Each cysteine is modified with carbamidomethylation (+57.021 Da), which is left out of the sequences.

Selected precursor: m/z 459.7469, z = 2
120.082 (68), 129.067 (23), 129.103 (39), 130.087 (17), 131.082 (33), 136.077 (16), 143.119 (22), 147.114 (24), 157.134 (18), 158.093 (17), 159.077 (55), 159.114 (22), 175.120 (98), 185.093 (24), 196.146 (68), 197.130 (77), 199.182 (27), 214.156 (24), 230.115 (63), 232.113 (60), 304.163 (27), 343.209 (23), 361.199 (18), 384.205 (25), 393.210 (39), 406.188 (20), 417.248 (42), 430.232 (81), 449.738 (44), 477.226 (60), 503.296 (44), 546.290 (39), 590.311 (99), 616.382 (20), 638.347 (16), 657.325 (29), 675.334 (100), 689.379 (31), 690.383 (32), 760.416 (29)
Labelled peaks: y1+ = 175.120; y3+ = 406.188; y4+ = 477.226; y5+ = 590.311; y6+ = 689.379; y7+ = 760.416; b2+ = 159.077; b3+ = 230.115; y1-NH3+ = 158.093; a2+ = 131.082
Peptide matches:
1. SAAVLAACR | 99%
PTMs: only the fixed ones
Molecular formula: C37H67N13O12S
Theoretical neutral mass: 917.4753 Da
Precursor mass error: +4.3 ppm
Share of listed intensity explained: 31%
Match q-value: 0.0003

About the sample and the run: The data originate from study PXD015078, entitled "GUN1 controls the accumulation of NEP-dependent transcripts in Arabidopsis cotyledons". Organism: Arabidopsis thaliana. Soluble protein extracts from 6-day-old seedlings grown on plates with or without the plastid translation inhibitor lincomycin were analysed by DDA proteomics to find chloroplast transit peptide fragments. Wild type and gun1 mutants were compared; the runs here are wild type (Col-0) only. Recorded for this sample: strain: Col-0; genotype: wild type; material: seedlings (cotyledons); treatment: lincomycin; time: 6 days after sowing; extract: soluble protein fraction. Enzymatic digestion was performed using trypsin. Spectra from Q Exactive.